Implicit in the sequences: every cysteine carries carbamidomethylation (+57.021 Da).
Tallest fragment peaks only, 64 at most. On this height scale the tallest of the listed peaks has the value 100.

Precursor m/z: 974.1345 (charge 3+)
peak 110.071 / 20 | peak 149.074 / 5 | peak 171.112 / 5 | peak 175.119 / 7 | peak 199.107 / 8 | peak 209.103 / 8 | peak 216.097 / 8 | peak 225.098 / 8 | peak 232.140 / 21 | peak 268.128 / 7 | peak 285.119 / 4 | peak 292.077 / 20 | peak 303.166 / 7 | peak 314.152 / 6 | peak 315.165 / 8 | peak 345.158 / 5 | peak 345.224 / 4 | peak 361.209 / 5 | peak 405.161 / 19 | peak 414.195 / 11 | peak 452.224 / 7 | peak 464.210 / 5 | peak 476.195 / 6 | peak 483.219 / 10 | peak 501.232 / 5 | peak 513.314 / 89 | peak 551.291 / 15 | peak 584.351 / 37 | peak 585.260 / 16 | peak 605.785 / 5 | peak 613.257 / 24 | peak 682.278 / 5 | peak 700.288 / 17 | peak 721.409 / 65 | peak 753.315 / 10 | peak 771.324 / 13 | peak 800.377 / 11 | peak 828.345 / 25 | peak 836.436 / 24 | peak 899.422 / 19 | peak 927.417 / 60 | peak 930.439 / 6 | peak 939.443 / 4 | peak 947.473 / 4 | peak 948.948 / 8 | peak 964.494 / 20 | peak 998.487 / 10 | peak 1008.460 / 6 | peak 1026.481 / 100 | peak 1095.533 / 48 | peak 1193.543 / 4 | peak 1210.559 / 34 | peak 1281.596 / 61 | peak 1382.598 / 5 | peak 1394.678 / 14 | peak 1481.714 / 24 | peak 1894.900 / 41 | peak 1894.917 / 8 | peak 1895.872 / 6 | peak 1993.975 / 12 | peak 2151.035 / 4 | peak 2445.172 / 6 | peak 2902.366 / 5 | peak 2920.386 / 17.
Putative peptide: MCLAHSAGVVPTSQSLADMQDHAPAIGR (99%)
Theoretical neutral mass: 2919.3790 Da; Mass error: +0.9 ppm; Intensity explained: 89%; Bond coverage: 23 of 27; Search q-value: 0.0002; Order not shown by the fragments: M1-C2, T12-Q14, P24-A25
Marked peaks: [(175.119, "y1"), (232.140, "y2"), (345.224, "y3"), (513.314, "y5"), (584.351, "y6"), (721.409, "y7"), (361.209, "y7^2"), (836.436, "y8"), (964.494, "y9"), (1095.533, "y10"), (1210.559, "y11"), (605.785, "y11^2"), (1281.596, "y12"), (1394.678, "y13"), (1481.714, "y14"), (899.422, "y17^2"), (1894.900, "y18"), (1993.975, "y19"), (2445.172, "y24"), (292.077, "b2"), (405.161, "b3"), (476.195, "b4"), (613.257, "b5"), (700.288, "b6"), (771.324, "b7"), (828.345, "b8"), (927.417, "b9"), (464.210, "b9^2"), (1026.481, "b10"), (947.473, "y9-NH3"), (1193.543, "y11-NH3"), (939.443, "y18-NH3^2"), (682.278, "b6-H2O"), (753.315, "b7-H2O"), (585.260, "a5"), (998.487, "a10"), (2920.386, "precursor"), (171.112, "IG internal"), (199.107, "PT internal"), (209.103, "AH internal"), (216.097, "SQ internal"), (225.098, "HS internal"), (315.165, "SAGV internal"), (345.158, "CLA internal"), (414.195, "PTSQ internal"), (501.232, "PTSQS internal"), (110.071, "imm(H)")]

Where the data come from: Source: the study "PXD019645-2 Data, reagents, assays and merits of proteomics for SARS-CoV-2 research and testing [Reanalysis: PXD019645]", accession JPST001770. The protease here was trypsin. Analysis was carried out on Orbitrap Fusion Lumos.